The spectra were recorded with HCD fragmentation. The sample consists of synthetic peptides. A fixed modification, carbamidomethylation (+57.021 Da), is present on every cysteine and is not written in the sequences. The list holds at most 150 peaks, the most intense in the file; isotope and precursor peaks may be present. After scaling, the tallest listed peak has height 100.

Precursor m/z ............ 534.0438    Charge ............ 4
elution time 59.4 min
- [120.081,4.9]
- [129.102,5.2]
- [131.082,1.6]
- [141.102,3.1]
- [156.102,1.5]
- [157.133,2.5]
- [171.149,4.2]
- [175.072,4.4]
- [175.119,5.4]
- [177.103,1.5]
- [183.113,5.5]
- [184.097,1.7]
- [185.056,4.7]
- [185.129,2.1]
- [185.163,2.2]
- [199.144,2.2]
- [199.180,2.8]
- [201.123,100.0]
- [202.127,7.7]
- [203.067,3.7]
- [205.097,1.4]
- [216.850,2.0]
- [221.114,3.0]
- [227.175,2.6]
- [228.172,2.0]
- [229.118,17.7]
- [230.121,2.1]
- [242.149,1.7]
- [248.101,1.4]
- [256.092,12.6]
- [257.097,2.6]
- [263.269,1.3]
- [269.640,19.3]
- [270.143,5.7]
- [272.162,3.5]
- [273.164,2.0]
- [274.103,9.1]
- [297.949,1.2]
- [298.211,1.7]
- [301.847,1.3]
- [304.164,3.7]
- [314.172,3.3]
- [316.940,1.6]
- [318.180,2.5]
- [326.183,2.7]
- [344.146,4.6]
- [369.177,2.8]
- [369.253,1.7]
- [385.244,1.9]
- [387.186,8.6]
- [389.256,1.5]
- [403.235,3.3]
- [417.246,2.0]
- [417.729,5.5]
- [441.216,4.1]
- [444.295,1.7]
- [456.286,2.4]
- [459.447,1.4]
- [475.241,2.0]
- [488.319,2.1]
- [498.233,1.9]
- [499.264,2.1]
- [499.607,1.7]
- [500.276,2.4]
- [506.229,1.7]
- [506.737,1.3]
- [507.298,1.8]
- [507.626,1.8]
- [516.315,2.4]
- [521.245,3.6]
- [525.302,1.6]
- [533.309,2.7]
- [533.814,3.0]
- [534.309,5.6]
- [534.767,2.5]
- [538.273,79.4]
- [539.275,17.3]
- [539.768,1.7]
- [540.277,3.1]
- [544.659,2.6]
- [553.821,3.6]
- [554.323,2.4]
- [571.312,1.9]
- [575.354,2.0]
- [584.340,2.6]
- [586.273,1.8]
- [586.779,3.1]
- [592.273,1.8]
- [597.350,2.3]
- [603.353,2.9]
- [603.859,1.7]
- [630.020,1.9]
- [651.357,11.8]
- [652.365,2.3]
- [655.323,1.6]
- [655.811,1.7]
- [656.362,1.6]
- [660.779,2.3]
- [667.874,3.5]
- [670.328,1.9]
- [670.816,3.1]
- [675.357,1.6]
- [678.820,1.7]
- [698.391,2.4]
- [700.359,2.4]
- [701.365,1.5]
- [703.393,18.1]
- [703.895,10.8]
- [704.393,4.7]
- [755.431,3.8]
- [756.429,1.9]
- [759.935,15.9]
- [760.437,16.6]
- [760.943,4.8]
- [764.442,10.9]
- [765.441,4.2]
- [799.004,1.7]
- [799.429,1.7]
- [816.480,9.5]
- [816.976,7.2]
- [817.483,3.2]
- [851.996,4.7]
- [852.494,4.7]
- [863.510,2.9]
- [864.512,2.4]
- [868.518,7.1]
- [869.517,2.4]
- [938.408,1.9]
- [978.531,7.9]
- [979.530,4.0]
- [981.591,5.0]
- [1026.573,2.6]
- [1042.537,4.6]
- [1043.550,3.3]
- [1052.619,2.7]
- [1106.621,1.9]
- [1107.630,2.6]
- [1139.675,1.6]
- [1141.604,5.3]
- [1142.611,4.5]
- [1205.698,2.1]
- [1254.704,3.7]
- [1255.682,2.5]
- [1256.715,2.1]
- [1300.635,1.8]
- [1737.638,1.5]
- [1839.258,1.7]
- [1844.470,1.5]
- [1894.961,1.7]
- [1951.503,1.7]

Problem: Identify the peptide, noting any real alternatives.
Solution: DLDSALLAEVKDVLIPHER
Posterior probability: 0.99

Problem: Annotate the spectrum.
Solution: a2 201.123; y4 538.273; y4^2+ 269.640; y12^2+ 703.393; b2 229.118; y4 isotope 539.275; y13^2+ isotope 760.437; y13^2+ 759.935; int DSA-H2O 256.092; y5 651.357; y6 764.442; y12^2+ isotope 703.895; y14^2+ 816.480; int DSA 274.103; int LDSA 387.186; y8 978.531; a2 isotope 202.127; y14^2+ isotope 816.976; y4^2+ isotope 270.143; y1 175.119; y13^2+ 2nd isotope 760.943; y15^2+ isotope 852.494; y15^2+ 851.996; int DS-H2O 185.056; y12^2+ 2nd isotope 704.393; b3 344.146; int DS-CO 175.072; y6 isotope 765.441; y3 441.216; y8 isotope 979.530; y2 304.164; int DS 203.067; y9^2+ 553.821; y4-NH3 521.245; int SAL 272.162; y11^2+ 667.874; int LAE 314.172; y14^2+ 2nd isotope 817.483; y4 2nd isotope 540.277; y3^2+ 221.114; y10^2+ 603.353; y7 863.510; int LL-CO 199.180; y5^2+ 326.183; y14^3+ 544.659; int LL 227.175; int DSA-H2O isotope 257.097; y9 isotope 1107.630; int AL-CO 157.133; y9^2+ isotope 554.323; y7 isotope 864.512; y5 isotope 652.365; y16^3+ 597.350; y10 1205.698; b2 isotope 230.121; int AL 185.129; int VK 228.172; y9 1106.621; int SALL 385.244; y10^2+ isotope 603.859; int ALL 298.211; b8 799.429; int ALLA 369.253

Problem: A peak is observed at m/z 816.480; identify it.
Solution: m/z 816.480 is labelled y14^2+, which refers to the last 14 residues (LLAEVKDVLIPHER), charge 2+.

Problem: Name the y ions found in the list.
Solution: y1, y2, y3, y4, y5, y6, y7, y8, y9, y10, y11, y12, y13, y14, y15 and y16.

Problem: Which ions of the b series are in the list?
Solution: b2, b3 and b8.

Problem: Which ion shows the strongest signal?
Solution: The annotation at m/z 201.123 is a2, which stands for the first 2 residues (DL), charge 1+, minus CO.